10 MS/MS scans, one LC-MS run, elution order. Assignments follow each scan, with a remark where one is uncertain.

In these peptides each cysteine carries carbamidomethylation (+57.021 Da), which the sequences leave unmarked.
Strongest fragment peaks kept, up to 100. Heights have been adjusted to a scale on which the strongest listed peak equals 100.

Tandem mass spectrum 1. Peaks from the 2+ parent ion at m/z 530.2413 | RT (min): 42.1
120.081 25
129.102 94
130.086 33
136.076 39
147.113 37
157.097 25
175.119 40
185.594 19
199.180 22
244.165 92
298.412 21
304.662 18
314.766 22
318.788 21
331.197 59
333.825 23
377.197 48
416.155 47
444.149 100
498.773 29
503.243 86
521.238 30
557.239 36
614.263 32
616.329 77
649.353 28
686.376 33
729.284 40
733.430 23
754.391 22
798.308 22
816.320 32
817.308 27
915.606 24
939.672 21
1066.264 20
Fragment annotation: 147.113 is y1, 244.165 is y2, 331.197 is y3, 503.243 is y5, 616.329 is y6, 377.197 is y7++, 444.149 is b3, 557.239 is b4, 614.263 is b5, 729.284 is b6, 816.320 is b7, 129.102 is y1-H2O, 130.086 is y1-NH3, 798.308 is b7-H2O, 416.155 is a3, 521.238 is parent-H2O++, 136.076 is Imm-Y
Proposed peptide: [Formyl]-YDHLGDSPK
Est. probability: 0.85
Modified residues: formylation on the N-terminus | Matched intensity: 66% | Observed mass: 1058.468 Da

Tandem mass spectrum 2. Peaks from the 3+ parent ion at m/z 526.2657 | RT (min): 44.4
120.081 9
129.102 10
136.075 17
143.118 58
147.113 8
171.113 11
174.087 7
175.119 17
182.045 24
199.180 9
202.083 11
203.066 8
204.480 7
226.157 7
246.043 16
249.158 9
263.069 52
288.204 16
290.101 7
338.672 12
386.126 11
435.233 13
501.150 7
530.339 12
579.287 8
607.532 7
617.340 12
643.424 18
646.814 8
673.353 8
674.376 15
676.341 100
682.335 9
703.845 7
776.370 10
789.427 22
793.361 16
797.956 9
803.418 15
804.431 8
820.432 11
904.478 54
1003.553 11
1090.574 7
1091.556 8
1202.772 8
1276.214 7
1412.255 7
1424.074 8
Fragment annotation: 147.113 is y1, 674.376 is y5, 803.418 is y6, 904.478 is y7, 1003.553 is y8, 1090.574 is y9, 646.814 is y11++, 703.845 is y12++, 171.113 is b2, 129.102 is y1-H2O, 143.118 is a2, 290.101 is internal-SDS
Proposed peptide: GLNSDSVTEET[Formyl]LRK
Est. probability: 0.85
Modified residues: formylation on T11 | Matched intensity: 28% | Observed mass: 1575.775 Da

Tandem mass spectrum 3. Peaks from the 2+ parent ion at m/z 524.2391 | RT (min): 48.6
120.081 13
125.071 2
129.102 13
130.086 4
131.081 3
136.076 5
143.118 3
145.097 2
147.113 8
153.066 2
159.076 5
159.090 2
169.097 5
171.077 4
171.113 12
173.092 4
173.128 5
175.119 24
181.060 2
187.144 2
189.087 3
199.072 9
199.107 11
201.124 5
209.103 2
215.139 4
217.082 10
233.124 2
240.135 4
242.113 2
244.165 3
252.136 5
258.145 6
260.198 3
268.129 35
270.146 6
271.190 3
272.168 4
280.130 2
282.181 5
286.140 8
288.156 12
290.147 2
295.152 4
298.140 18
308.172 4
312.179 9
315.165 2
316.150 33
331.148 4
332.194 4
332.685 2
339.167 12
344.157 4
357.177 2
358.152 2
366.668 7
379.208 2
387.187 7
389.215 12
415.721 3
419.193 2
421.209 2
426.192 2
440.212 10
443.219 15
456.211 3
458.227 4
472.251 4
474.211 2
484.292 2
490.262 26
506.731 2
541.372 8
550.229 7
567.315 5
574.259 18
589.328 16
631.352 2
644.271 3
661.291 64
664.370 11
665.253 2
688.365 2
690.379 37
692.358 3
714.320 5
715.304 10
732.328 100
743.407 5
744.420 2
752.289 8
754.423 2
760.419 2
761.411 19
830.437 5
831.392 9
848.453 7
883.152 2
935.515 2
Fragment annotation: 175.119 is y1, 312.179 is y2, 443.219 is y3, 574.259 is y4, 661.291 is y5, 331.148 is y5++, 732.328 is y6, 366.668 is y6++, 831.392 is y7, 217.082 is b2, 316.150 is b3, 387.187 is b4, 295.152 is y2-NH3, 426.192 is y3-NH3, 714.320 is y6-H2O, 715.304 is y6-NH3, 358.152 is y6-NH3++, 199.072 is b2-H2O, 298.140 is b3-H2O, 456.211 is b5-H2O, 189.087 is a2, 288.156 is a3, 131.081 is internal-AS-CO, 143.118 is internal-VA-CO, 159.076 is internal-AS, 171.113 is internal-VA, 173.128 is internal-TV-CO, 201.124 is internal-TV, 240.135 is internal-VAS-H2O, 258.145 is internal-VAS
Proposed peptide: [Formyl]-STVASMMHR
Est. probability: 0.85
Modified residues: formylation on the N-terminus | Matched intensity: 50% | Observed mass: 1046.464 Da

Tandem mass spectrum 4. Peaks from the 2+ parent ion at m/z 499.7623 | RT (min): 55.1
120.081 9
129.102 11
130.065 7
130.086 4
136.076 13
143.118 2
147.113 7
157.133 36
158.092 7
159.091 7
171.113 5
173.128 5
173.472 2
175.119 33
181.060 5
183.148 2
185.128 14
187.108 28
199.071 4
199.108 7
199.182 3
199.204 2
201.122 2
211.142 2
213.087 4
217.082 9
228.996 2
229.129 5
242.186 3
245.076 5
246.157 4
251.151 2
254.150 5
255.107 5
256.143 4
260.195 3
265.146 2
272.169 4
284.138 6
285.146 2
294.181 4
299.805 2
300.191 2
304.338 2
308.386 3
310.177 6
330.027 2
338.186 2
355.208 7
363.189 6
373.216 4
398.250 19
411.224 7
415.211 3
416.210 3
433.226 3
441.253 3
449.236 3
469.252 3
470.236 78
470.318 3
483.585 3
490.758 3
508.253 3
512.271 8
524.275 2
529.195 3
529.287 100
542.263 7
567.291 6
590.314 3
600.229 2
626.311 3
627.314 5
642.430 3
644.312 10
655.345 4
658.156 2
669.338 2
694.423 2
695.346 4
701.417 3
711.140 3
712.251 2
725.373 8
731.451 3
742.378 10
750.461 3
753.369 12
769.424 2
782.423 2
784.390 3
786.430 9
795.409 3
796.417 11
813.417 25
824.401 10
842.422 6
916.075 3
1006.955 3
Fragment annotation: 175.119 is y1, 246.157 is y2, 529.287 is y4, 265.146 is y4++, 644.312 is y5, 199.108 is b2, 355.208 is b3, 470.236 is b4, 567.291 is b5, 753.369 is b6, 824.401 is b7, 158.092 is y1-NH3, 229.129 is y2-NH3, 415.211 is y3-NH3, 626.311 is y5-H2O, 338.186 is b3-NH3, 171.113 is a2, 725.373 is a6, 490.758 is parent-H2O++, 213.087 is internal-DP, 256.143 is internal-PW-CO, 284.138 is internal-PW, 159.091 is Imm-W
Proposed peptide: [Formyl]-GLRDPWAR
Est. probability: 0.80
Observed mass: 997.510 Da

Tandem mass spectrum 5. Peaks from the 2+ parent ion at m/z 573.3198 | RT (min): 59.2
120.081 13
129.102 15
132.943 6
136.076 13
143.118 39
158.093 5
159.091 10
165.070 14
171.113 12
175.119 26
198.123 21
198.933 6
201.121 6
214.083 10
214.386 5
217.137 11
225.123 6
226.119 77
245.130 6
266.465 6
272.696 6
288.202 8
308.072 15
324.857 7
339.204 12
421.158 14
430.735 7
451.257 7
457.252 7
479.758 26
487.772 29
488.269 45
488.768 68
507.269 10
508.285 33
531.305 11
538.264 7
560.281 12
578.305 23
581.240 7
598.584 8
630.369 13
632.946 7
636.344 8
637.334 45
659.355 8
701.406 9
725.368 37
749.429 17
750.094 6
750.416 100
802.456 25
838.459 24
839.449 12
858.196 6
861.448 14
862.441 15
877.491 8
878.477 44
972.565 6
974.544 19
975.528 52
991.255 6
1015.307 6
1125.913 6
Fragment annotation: 175.119 is y1, 288.202 is y2, 508.285 is y4, 637.334 is y5, 750.416 is y6, 878.477 is y7, 975.528 is y8, 488.269 is y8++, 171.113 is b2, 158.093 is y1-NH3, 861.448 is y7-NH3, 479.758 is y8-NH3++, 143.118 is a2, 339.204 is internal-PQL, 136.076 is Imm-Y
Proposed peptide: AVPQLQ[Deamidated]GYLR
Est. probability: 0.98
Modified residues: deamidation on Q6 | Matched intensity: 41% | Observed mass: 1144.625 Da

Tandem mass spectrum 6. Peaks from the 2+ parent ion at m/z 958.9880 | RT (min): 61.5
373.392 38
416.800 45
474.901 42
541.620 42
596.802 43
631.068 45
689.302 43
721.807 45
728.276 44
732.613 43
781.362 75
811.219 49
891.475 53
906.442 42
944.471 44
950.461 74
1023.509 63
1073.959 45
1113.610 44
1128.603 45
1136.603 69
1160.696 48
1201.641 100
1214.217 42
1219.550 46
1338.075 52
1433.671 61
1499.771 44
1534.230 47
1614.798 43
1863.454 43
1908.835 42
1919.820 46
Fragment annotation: 781.362 is y6, 1433.671 is y12, 1023.509 is b9, 1136.603 is b10, 1614.798 is b14, 950.461 is parent-NH3++
Proposed peptide: [Formyl]-VLSRPNAQELPSMYQR
Est. probability: 0.25
Other possibilities: VLS[Formyl]RPNAQELPSMYQR, 0.10
Observed mass: 1915.961 Da

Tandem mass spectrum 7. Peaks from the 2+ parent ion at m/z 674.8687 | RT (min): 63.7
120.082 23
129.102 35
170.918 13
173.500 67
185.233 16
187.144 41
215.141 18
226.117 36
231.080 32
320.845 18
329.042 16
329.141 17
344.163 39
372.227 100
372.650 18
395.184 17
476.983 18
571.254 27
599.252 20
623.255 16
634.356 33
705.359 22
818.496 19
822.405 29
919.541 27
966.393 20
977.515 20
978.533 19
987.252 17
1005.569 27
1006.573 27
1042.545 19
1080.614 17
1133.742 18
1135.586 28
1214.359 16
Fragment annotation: none
Proposed peptide: none found
Observed mass: 1347.723 Da

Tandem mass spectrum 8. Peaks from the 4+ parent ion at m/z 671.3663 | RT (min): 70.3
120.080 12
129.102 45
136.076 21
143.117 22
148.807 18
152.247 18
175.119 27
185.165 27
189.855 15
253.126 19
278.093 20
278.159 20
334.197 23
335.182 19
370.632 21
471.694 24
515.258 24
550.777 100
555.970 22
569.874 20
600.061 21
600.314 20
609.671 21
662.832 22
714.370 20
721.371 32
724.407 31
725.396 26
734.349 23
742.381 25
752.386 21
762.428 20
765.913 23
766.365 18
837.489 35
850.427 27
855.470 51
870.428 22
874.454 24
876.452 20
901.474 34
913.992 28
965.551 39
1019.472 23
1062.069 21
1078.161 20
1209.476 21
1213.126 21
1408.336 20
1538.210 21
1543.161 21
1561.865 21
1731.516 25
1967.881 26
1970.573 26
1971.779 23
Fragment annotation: 175.119 is y1, 334.197 is y5++, 724.407 is y6, 837.489 is y7, 965.551 is y8, 913.992 is y15++, 609.671 is y15+++, 515.258 is b5, 742.381 is b7, 855.470 is b8, 752.386 is b13++, 850.427 is b15-NH3++, 136.076 is Imm-Y
Proposed peptide: RGVSDQVLKEYLDNVQLGHILER via the M+1 peak
Est. probability: 0.90
Modified residues: none | Matched intensity: 26% | Observed mass: 2681.436 Da (M+1 peak)

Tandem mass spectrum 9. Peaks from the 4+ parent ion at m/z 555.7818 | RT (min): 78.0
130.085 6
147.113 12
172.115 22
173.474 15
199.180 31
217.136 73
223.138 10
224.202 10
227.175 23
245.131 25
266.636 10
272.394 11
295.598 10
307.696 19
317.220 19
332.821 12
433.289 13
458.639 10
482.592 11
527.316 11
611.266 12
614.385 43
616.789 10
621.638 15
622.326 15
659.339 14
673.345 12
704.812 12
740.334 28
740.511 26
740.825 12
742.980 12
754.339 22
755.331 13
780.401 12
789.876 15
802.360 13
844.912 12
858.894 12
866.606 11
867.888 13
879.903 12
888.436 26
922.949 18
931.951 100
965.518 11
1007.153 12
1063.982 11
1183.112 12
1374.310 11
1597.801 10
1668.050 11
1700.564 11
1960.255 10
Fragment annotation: 147.113 is y1, 317.220 is y3, 614.385 is y6, 307.696 is y6++, 780.401 is y14++, 844.912 is y15++, 888.436 is y16++, 931.951 is y17++, 621.638 is y17+++, 659.339 is y18+++, 245.131 is b2, 754.339 is b13++, 130.085 is y1-NH3, 922.949 is y17-H2O++, 217.136 is a2, 199.180 is internal-LI-CO, 227.175 is internal-LI
Proposed peptide: MLISSEDVLHSWAVPSLGLK plus a calcium ion in place of two protons (+37.947 Da), site not determined
Est. probability: 0.40
Observed mass: 2219.098 Da

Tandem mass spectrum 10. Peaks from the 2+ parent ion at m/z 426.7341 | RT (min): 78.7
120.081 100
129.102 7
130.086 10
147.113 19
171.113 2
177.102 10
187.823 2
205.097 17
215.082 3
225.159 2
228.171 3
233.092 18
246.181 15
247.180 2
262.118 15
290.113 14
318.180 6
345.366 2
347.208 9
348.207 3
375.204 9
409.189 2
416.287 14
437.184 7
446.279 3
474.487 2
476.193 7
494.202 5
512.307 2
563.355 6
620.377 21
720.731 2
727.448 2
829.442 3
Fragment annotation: 147.113 is y1, 246.181 is y2, 416.287 is y4, 563.355 is y5, 620.377 is y6, 233.092 is b2, 290.113 is b3, 437.184 is b4, 494.202 is b5, 129.102 is y1-H2O, 130.086 is y1-NH3, 228.171 is y2-H2O, 215.082 is b2-H2O, 476.193 is b5-H2O, 205.097 is a2, 262.118 is a3, 409.189 is a4, 171.113 is internal-GL, 318.180 is internal-FGL, 375.204 is internal-GFGL, 120.081 is Imm-F
Proposed peptide: [Formyl]-GFGFGLVK
Est. probability: 0.85
Modified residues: formylation on the N-terminus | Matched intensity: 87% | Observed mass: 851.454 Da

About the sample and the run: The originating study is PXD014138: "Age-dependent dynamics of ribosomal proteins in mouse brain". Sample origin: Mus musculus. Experimental condition: strain: CD-1 IGS. Enzymatic digestion was performed using trypsin. Instrument = Orbitrap Fusion.